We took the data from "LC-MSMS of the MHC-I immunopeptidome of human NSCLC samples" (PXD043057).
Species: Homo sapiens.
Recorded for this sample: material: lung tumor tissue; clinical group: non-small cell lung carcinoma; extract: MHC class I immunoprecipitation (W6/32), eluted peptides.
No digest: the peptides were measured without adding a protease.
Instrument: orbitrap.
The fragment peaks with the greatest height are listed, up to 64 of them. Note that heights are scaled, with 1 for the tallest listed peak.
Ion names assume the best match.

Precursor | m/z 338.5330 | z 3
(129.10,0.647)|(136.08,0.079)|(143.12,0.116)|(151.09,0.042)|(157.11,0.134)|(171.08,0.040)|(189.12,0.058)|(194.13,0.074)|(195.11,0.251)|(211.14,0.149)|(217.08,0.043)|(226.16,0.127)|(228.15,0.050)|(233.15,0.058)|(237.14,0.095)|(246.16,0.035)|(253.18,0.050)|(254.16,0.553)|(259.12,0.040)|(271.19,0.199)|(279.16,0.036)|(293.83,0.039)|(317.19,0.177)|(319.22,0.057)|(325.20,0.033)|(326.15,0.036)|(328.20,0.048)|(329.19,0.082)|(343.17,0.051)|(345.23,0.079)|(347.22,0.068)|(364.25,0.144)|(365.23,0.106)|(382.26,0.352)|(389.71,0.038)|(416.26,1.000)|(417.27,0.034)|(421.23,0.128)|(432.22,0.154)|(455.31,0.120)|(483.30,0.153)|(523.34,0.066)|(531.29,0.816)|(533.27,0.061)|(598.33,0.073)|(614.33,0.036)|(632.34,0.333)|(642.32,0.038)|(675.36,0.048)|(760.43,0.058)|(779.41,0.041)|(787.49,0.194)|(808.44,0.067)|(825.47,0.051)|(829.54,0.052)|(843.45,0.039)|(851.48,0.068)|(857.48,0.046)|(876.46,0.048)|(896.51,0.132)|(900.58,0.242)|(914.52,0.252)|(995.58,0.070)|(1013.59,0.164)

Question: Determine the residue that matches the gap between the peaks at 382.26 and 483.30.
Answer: A gap of 101.04 fits threonine (T), residue mass 101.05.

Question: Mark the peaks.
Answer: {"y2": 189.12, "TD internal": 217.08, "PK internal": 226.16, "AR internal": 228.15, "b4-18^2": 233.15, "b2-17": 237.14, "b2": 254.16, "y3-17": 328.20, "DAR internal": 343.17, "y3": 345.23, "b3-18": 364.25, "b3-17": 365.23, "b3": 382.26, "y4": 416.26, "a4": 455.31, "b4": 483.30, "y5": 531.29, "b5": 598.33, "y6-18": 614.33, "y6": 632.34, "y7": 760.43, "b7-17": 808.44, "b7": 825.47, "y8": 857.48, "b8": 896.51, "precursor": 1013.59}

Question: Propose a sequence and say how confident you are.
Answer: RPKTDARAV
ID confidence: 99%
Runners-up: -

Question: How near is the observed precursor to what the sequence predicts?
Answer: The error is -0.6 ppm, given a calculated m/z of 338.5332.

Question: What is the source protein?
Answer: G-protein coupled receptor-associated sorting protein 2 (GPRASP2, Q96D09), residues 97 to 105.